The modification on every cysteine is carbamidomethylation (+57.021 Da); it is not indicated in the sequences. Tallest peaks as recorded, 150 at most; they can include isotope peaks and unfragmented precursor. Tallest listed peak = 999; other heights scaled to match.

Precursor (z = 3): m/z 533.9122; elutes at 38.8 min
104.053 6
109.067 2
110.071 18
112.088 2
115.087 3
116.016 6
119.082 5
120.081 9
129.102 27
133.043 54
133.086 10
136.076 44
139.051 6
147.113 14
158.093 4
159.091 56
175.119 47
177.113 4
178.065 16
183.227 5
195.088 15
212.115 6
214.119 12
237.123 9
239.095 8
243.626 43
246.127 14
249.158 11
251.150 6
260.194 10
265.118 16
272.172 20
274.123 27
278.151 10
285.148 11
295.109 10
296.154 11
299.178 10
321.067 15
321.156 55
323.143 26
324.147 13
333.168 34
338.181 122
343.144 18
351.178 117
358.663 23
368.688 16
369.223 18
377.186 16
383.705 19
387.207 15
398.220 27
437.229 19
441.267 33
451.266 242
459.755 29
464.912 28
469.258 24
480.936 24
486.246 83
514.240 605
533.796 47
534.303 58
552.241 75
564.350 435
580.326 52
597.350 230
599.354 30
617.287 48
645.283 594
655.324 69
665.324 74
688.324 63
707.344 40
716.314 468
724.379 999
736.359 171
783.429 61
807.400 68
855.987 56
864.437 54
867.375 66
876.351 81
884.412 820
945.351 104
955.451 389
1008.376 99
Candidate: HGK(+27.99)YMACCLLYR
Posterior probability: 90%
Close rivals: none
Modified residues: formylation on K3
Formula: C69H106N20O18S3
Error: -0.5 ppm
Share of listed intensity explained: 74%
Precursor neutral mass: 1598.715 Da
Ions assigned: 104.053 imm(M), 110.071 imm(H), 112.088 imm(R-NH3), 133.043 imm(C(cam)), 136.076 imm(Y), 158.093 y1-NH3, 175.119 y1, 195.088 b2, 214.119 int GK(+27.99), 246.127 int CL-CO, 274.123 int CL, 295.109 int YM, 321.067 int CC, 321.156 y2-NH3, 323.143 b5(2+), 333.168 b3-H2O, 338.181 y2, 351.178 b3, 358.663 b6(2+), 387.207 int CLL, 451.266 y3, 486.246 a4, 514.240 b4, 564.350 y4, 617.287 a5, 645.283 b5, 688.324 a6, 716.314 b6, 724.379 y5, 867.375 y6-NH3, 876.351 b7, 884.412 y6, 955.451 y7

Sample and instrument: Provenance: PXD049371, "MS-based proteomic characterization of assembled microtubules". The sample under study is from Bos taurus. Experimental condition: material: assembled microtubules from brain tubulin; treatment: assembly with GDP-tubulin. Peptides were generated by digestion with trypsin. Spectra from Q Exactive HF.